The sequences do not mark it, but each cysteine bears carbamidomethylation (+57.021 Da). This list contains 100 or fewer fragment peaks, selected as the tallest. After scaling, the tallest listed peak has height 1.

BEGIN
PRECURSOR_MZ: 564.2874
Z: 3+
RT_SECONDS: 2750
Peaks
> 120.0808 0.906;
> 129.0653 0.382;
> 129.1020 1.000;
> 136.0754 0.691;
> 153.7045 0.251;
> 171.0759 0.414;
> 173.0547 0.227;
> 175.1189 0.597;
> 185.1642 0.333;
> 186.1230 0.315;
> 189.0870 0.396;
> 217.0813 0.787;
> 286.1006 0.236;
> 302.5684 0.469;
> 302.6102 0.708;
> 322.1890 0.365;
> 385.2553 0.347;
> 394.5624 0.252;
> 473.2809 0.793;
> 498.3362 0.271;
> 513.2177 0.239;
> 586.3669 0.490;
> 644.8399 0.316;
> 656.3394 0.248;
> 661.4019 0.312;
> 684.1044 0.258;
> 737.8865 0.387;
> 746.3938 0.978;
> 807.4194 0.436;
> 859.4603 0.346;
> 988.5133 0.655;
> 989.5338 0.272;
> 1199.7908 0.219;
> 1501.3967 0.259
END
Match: TDSVDGKEICLGALGR
ID confidence: 0.90
Modified residues: only the fixed ones
Formula: C69H119N21O26S
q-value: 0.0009
From protein: Aminopeptidase (ASPBRDRAFT_45582, A0A1L9UCC8)
Species: Aspergillus brasiliensis
Neutral mass: 1689.840 Da
Order not fixed by the main ion series: T1-D2, S3-V4, D5-K7, E8-I9, G12-G15
Annotation:
ion	m/z
y1+	175.1189
a2+	189.0870
b2+	217.0813
b3-H2O+	286.1006
y5+	473.2809
y6+	586.3669
y12++	644.8399
y14++	737.8865
y7+	746.3938
y9+	988.5133

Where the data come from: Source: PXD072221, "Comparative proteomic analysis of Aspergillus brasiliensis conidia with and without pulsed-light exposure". Origin (species): Aspergillus brasiliensis CBS 101740. Recorded for this sample: strain: CBS 101740; material: conidia; treatment: untreated control; dose: 0 J/cm2. Protease for the digest: trypsin. The peptides were measured on Q Exactive HF.